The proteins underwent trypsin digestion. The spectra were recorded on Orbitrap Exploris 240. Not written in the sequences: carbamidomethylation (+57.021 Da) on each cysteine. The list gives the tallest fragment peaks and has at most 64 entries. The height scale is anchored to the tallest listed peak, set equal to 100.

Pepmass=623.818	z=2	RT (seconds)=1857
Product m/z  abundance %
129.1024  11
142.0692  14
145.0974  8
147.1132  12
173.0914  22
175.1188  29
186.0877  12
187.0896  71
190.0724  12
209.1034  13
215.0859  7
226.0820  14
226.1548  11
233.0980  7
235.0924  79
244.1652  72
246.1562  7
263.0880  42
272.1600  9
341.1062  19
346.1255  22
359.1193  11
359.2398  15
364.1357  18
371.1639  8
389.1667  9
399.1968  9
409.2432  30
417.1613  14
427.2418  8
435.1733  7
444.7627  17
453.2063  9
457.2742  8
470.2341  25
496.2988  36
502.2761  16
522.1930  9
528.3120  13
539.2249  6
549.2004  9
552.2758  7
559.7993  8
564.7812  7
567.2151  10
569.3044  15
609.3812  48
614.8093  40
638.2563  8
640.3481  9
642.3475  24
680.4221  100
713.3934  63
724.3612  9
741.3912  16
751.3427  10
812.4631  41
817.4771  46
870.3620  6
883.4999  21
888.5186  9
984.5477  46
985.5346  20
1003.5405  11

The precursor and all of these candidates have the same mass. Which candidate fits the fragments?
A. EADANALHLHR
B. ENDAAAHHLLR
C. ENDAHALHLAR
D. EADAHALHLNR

Answer: C

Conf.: 99%
Explained peaks: 175.12 (y1), 246.16 (y2), 359.24 (y3), 496.30 (y4), 609.38 (y5), 680.42 (y6), 817.48 (y7), 409.24 (y7²⁺), 888.52 (y8), 444.76 (y8²⁺), 1003.54 (y9), 502.28 (y9²⁺), 359.12 (b3), 567.22 (b5), 638.26 (b6), 751.34 (b7), 985.53 (y9-H2O), 226.08 (b2-H2O), 341.11 (b3-H2O), 549.20 (b5-H2O), 539.22 (a5), 614.81 (prec-H2O²⁺)